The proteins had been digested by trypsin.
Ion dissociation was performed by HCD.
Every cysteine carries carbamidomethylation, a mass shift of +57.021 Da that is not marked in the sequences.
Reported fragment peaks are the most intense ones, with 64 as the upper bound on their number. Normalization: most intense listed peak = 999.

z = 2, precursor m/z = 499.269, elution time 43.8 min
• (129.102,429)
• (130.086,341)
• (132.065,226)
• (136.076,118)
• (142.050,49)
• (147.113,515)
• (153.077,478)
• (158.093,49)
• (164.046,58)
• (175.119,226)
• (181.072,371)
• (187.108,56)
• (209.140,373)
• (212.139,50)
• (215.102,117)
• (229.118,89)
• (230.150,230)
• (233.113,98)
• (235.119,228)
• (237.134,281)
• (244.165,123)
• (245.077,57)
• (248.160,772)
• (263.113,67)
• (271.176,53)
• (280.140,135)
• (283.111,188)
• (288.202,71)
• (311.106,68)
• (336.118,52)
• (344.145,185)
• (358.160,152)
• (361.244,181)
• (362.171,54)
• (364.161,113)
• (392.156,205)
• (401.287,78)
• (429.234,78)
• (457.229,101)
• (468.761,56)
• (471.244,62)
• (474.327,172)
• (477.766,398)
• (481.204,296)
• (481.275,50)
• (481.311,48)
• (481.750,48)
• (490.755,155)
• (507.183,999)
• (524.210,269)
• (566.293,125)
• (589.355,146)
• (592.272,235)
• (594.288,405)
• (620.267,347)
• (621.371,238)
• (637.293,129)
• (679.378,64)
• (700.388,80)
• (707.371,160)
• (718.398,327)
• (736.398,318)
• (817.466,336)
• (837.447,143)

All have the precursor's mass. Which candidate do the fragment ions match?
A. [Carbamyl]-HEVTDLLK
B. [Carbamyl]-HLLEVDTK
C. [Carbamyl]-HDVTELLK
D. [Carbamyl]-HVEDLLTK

Which one? D, [Carbamyl]-HVEDLLTK.

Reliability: very strong, 99%
Assignments: 147.11 y1 +K, 248.16 y2 +T, 361.24 y3 +L, 474.33 y4 +L, 589.36 y5 +D, 718.40 y6 +E, 817.47 y7 +V, 181.07 b1 +[Carbamyl]-H, 280.14 b2 +V, 524.21 b4 +ED, 637.29 b5 +L, 129.10 y1-H2O, 130.09 y1-NH3, 230.15 y2-H2O, 700.39 y6-H2O, 153.08 a1, 490.76 precursor-NH3^2, 344.15 internal VED, 358.16 internal EDL, 457.23 internal VEDL, 471.24 internal EDLL